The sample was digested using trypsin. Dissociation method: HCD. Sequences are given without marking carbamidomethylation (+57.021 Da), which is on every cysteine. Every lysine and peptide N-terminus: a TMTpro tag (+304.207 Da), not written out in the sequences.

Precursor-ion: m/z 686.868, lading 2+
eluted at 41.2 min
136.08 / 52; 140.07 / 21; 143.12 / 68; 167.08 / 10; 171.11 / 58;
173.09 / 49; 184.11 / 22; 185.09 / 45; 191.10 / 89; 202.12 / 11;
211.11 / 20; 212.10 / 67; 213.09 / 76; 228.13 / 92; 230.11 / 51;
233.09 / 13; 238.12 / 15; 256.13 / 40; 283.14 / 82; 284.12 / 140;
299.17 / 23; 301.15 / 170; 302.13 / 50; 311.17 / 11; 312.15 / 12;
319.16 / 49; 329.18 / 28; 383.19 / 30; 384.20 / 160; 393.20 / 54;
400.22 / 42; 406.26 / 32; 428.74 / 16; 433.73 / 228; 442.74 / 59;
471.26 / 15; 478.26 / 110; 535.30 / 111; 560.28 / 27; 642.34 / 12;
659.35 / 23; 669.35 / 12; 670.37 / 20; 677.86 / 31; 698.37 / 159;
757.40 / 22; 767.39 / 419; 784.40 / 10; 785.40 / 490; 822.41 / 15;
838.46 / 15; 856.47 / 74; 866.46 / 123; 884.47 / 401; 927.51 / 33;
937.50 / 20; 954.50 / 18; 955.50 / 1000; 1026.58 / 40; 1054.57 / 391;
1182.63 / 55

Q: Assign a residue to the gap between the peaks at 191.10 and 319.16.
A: Gap 128.06: glutamine (Q), residue mass 128.06.

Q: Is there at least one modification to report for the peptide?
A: None.

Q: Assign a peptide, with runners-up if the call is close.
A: TEYSVAVQTA
How sure: 99%
Next best: none in contention

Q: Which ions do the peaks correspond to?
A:
136.08,Y immonium
143.12,internal VA-CO
171.11,internal VA
173.09,y_2-H2O+
191.10,y_2+
202.12,internal QT-CO
212.10,internal QT-H2O
228.13,internal VQ
230.11,internal QT
299.17,internal AVQ
301.15,y_3-H2O+
302.13,y_3-NH3+
311.17,internal VQT-H2O
319.16,y_3+
329.18,internal VQT
400.22,y_4-H2O+
406.26,b_1+
471.26,y_5-H2O+
535.30,b_2+
670.37,a_3+
677.86,p-H2O++
698.37,b_3+
757.40,a_4+
767.39,b_4-H2O+
785.40,b_4+
856.47,a_5+
866.46,b_5-H2O+
884.47,b_5+
927.51,a_6+
937.50,b_6-H2O+
955.50,b_6+
1026.58,a_7+
1054.57,b_7+
1182.63,b_8+